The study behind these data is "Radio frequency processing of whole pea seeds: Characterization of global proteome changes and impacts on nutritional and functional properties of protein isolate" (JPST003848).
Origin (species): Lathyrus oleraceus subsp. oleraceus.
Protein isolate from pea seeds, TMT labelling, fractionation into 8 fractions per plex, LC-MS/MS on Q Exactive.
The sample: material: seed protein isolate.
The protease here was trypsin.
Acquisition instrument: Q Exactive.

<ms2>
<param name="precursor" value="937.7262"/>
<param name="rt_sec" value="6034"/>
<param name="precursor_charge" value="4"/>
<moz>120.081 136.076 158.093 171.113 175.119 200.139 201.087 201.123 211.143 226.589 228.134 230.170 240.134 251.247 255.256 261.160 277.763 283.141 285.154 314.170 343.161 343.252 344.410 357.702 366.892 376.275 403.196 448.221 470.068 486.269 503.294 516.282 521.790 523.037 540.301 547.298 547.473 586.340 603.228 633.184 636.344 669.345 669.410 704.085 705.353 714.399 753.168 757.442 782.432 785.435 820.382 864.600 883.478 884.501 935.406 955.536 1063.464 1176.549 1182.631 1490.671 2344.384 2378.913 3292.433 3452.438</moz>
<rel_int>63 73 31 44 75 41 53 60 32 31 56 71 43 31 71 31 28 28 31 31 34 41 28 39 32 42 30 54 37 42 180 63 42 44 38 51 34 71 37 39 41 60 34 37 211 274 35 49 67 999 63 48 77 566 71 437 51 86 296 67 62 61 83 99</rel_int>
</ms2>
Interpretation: [TMT6plex]-LQDAGAVASSAAAEIYGLNILAQDIQDDSDNITR (90%)
Chemical formula: C156[13C]4H260N43[15N]O59
Calculated monoisotopic mass: 3746.8802 Da
Bond coverage: 14 of 33
From protein: Arogenate dehydratase (KIW84_076070, A0A9D4VVI0)
Measured neutral mass: 3746.876 Da
Assigned peaks:
* 136.08 = immonium Y
* 158.09 = y1-17
* 171.11 = int. AV
* 175.12 = y1
* 200.14 = int. LN-28
* 201.09 = int. AE
* 228.13 = int. LN
* 230.17 = intact tag
* 285.15 = int. GLN
* 314.17 = int. AEI
* 343.16 = int. DNI
* 343.25 = b1
* 448.22 = int. YGLN
* 486.27 = y4-17
* 503.29 = y4
* 586.34 = b3
* 705.35 = y6
* 714.40 = b5
* 757.44 = a6
* 785.44 = b6
* 820.38 = y7
* 884.50 = b7
* 935.41 = y8
* 955.54 = b8
* 1063.46 = y9
* 1176.55 = y10
* 1182.63 = b11-18
* 1490.67 = y13